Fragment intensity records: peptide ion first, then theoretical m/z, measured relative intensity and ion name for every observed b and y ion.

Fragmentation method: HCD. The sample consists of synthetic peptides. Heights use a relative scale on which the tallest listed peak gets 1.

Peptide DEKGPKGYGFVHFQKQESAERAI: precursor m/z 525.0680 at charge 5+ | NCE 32
132.102  0.097 = y1
203.139  0.036 = y2
245.077  0.359 = b2
280.164  0.056 = y5^2
323.680  0.082 = y6^2
328.174  0.090 = b6^2
356.685  0.059 = b7^2
359.240  0.225 = y3
373.172  0.037 = b3
387.207  0.044 = y10^3
430.193  0.209 = b4
436.230  0.041 = y11^3
438.217  0.032 = b8^2
439.219  0.224 = b12^3
452.230  0.069 = y8^2
466.727  0.039 = b9^2
481.916  0.446 = y12^3
488.283  0.626 = y4
514.939  0.053 = y13^3
516.278  0.314 = y9^2
530.928  0.199 = b14^3
540.261  0.150 = b10^2
559.320  0.911 = y5
563.962  0.044 = y14^3
573.626  0.120 = b15^3
580.307  0.118 = y10^2
582.969  0.289 = y15^3
589.796  0.146 = b11^2
616.313  0.132 = b16^3
637.323  0.118 = y16^3
646.352  1.000 = y6
653.841  0.477 = y11^2
655.341  0.097 = b6
656.331  0.331 = y17^3
658.325  0.156 = b12^2
659.327  0.079 = b17^3
699.029  0.035 = y18^3
712.362  0.026 = b7
722.371  0.318 = y12^2
731.859  0.057 = b13^2
750.387  0.062 = y20^3
771.905  0.063 = y13^2
775.394  0.422 = y7
795.889  0.091 = b14^2
845.439  0.033 = y14^2
859.936  0.020 = b15^2
873.950  0.110 = y15^2
903.453  0.119 = y8
983.992  0.023 = y17^2
1031.548  0.051 = y9
1079.516  0.077 = b10
1159.607  0.016 = y10
1178.584  0.018 = b11

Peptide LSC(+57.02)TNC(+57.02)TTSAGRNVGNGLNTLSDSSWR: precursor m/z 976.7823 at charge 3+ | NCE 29
175.119  0.293 = y1
201.123  0.218 = b2
448.230  0.096 = y3
535.262  0.855 = y4
576.245  0.150 = b5
650.289  0.130 = y5
736.275  0.073 = b6
737.321  0.770 = y6
847.373  0.070 = b16^2
850.405  0.444 = y7
888.443  0.106 = y16^2
916.954  0.498 = y17^2
932.425  0.114 = b18^2
951.453  0.438 = y8
952.472  0.637 = y18^2
995.988  0.761 = y19^2
1046.512  0.682 = y20^2
1065.496  0.769 = y9
1097.036  0.925 = y21^2
1177.051  0.874 = y22^2
1178.580  0.166 = y10
1234.073  1.000 = y23^2
1235.601  0.253 = y11
1284.574  0.905 = b25^2
1284.596  0.905 = y24^2
1349.644  0.087 = y12
1364.612  0.357 = y25^2
1406.666  0.228 = y13
1408.128  0.165 = y26^2
1505.734  0.106 = y14

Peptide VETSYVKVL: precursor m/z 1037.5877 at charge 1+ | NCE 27
359.265  0.211 = y3
458.334  0.121 = y4
580.261  0.344 = b5
679.330  0.248 = b6
807.425  0.102 = b7
906.493  1.000 = b8

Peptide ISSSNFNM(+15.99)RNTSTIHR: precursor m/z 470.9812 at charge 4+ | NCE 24
175.119  0.218 = y1
201.123  0.513 = b2
312.178  0.114 = y2
414.720  0.059 = y7^2
415.875  0.075 = y10^3
425.262  0.127 = y3
489.230  0.064 = b5
492.770  0.073 = y8^2
502.913  0.070 = y12^3
526.310  0.167 = y4
531.923  0.324 = y13^3
560.934  1.000 = y14^3
569.602  0.085 = b15^3
584.264  0.566 = b10^2
589.945  0.958 = y15^3
613.342  0.237 = y5
623.309  0.508 = y10^2
696.844  0.283 = y11^2
753.865  0.389 = y12^2
797.381  0.302 = y13^2

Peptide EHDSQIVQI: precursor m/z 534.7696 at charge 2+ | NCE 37
132.102  0.218 = y1
260.160  0.145 = y2
267.109  0.330 = b2
299.117  0.032 = b5^2
355.659  0.010 = b6^2
359.229  0.014 = y3
382.136  0.262 = b3
469.168  0.164 = b4
597.226  1.000 = b5
710.310  0.665 = b6
809.379  0.114 = b7
937.437  0.013 = b8

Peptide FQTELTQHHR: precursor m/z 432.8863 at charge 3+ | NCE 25
156.593  0.004 = y2^2
175.119  0.062 = y1
225.122  0.020 = y3^2
276.134  0.156 = b2
289.151  0.006 = y4^2
312.178  0.087 = y2
339.675  0.043 = y5^2
377.182  0.011 = b3
396.217  0.126 = y6^2
449.237  0.082 = y3
460.738  0.083 = y7^2
506.225  0.005 = b4
511.262  1.000 = y8^2
561.770  0.001 = b9^2
575.292  0.132 = y9^2
577.295  0.053 = y4
619.309  0.004 = b5
678.343  0.083 = y5
791.427  0.058 = y6
848.415  0.005 = b7
920.470  0.012 = y7

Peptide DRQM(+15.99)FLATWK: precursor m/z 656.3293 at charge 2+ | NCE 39
147.113  1.000 = y1
272.135  0.094 = b2
333.192  0.368 = y2
400.194  0.073 = b3
434.240  0.155 = y3
505.277  0.114 = y4
547.229  0.147 = b4
694.298  0.189 = b5
807.382  0.160 = b6
878.419  0.169 = b7
979.467  0.145 = b8

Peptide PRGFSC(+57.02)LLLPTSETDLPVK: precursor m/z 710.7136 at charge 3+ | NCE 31
147.113  0.134 = y1
246.181  0.025 = y2
254.161  0.027 = b2
343.234  0.290 = y3
353.160  0.201 = b6^2
409.703  0.504 = b7^2
456.318  0.206 = y4
466.245  0.262 = b8^2
522.787  0.055 = b9^2
543.787  0.709 = y10^2
545.283  0.046 = b5
571.345  0.057 = y5
600.330  0.105 = y11^2
672.393  0.097 = y6
705.314  0.253 = b6
801.435  0.075 = y7
818.398  0.627 = b7
888.467  0.244 = y8
931.482  0.780 = b8
989.515  0.169 = y9
1044.566  0.427 = b9
1086.568  1.000 = y10
1199.652  0.088 = y11
1312.736  0.019 = y12

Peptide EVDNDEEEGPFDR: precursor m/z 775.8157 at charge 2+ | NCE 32
175.119  0.500 = y1
229.118  0.116 = b2
290.146  0.119 = y2
344.145  0.033 = b3
437.214  0.048 = y3
534.267  0.292 = y4
591.289  1.000 = y5
720.331  0.544 = y6
849.374  0.511 = y7
978.416  0.439 = y8
1093.443  0.291 = y9
1207.486  0.327 = y10
1322.513  0.556 = y11

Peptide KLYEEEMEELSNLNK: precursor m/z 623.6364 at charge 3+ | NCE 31
147.113  0.121 = y1
242.186  0.047 = b2
261.156  0.343 = y2
288.161  0.011 = y5^2
344.703  0.055 = y6^2
374.240  0.161 = y3
396.692  0.018 = b6^2
405.250  0.082 = b3
462.213  0.009 = b7^2
473.746  0.005 = y8^2
488.283  0.245 = y4
526.734  0.018 = b8^2
534.292  0.099 = b4
575.315  1.000 = y5
591.255  0.028 = b9^2
647.797  0.010 = b10^2
663.335  0.197 = b5
688.399  0.535 = y6
691.313  0.013 = b11^2
792.377  0.646 = b6
804.877  0.012 = b13^2
817.441  0.417 = y7
923.418  0.331 = b7
946.484  0.215 = y8
1052.460  0.236 = b8
1077.525  0.036 = y9
1181.503  0.269 = b9
1294.587  0.011 = b10
1381.619  0.009 = b11

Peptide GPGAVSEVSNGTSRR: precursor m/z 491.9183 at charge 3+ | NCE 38
155.081  0.484 = b2
175.119  0.357 = y1
212.103  0.476 = b3
283.140  0.194 = b4
288.664  0.392 = y5^2
389.202  0.072 = y7^2
438.736  0.320 = y8^2
503.257  0.077 = y9^2
546.773  0.713 = y10^2
576.321  0.135 = y5
596.307  0.507 = y11^2
631.826  0.244 = y12^2
660.337  1.000 = y13^2
777.396  0.092 = y7
876.465  0.037 = y8